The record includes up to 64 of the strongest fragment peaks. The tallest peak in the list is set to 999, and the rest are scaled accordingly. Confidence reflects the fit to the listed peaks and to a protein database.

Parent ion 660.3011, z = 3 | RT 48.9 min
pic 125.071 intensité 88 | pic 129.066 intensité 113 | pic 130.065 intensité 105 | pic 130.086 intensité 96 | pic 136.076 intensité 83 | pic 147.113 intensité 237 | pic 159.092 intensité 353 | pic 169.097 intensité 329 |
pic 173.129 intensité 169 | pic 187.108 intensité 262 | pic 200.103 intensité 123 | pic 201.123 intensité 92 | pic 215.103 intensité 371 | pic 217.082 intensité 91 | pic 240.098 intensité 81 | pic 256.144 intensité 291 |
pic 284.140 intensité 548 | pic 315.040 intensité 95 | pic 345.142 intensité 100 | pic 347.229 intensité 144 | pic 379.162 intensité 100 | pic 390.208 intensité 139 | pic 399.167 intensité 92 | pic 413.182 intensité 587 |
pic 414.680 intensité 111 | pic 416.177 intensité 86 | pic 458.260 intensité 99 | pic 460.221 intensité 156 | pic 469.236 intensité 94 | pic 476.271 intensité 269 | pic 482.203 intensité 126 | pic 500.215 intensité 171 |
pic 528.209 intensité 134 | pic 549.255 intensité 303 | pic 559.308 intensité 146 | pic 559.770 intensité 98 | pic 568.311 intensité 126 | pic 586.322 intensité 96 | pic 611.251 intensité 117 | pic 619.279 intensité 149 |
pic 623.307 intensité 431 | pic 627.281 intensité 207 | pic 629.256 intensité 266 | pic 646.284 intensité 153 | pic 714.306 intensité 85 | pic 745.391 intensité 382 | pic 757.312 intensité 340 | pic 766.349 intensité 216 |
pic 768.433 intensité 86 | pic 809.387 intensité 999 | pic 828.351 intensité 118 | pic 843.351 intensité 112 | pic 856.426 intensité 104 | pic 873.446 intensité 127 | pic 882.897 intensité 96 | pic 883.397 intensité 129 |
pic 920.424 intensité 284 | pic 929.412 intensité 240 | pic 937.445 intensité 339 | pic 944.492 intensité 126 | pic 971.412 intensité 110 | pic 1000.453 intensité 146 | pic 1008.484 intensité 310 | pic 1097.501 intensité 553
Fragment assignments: 147.113 -> y1 +K | 347.229 -> y3 +TV | 476.271 -> y4 +E | 623.307 -> y5 +M[Oxidation] | 809.387 -> y6 +W | 937.445 -> y7 +Q | 1008.484 -> y8 +A | 882.897 -> y14++ | 215.103 -> b2 +VD | 627.281 -> b5 +PWE | 714.306 -> b6 +S | 843.351 -> b7 +E | 971.412 -> b8 +Q | 130.086 -> y1-NH3 | 458.260 -> y4-H2O | 559.308 -> y5-CH4SO | 745.391 -> y6-CH4SO | 873.446 -> y7-CH4SO | 920.424 -> y7-NH3 | 460.221 -> y7-H2O++ | 559.770 -> y9-H2O++ | 187.108 -> a2 | 345.142 -> int SEQ | 399.167 -> int DPW | 413.182 -> int PWE | 416.177 -> int SEQA | 500.215 -> int PWES | 528.209 -> int DPWE | 629.256 -> int PWESE | 757.312 -> int PWESEQ | 159.092 -> W immonium | 883.397 -> y14++ 13C
Peptide call: VDPWESEQAQWM[Oxidation]ETVK, near certain
Elemental formula: C87H127N21O30S
Theoretical neutral mass: 1977.8778 Da
Precursor mass error: +1.8 ppm
Bonds covered: 11 of 15
Protein: Nicotinamide/nicotinic acid mononucleotide adenylyltransferase 3 (NMNAT3, Q96T66)
Location: 80-95
Taxon: Homo sapiens
Stretches of unproven order: V1-D2, P3-E5, T14-V15

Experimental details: Sample organism: Homo sapiens. Peptides were produced with trypsin as the protease. Ions fragmented via HCD.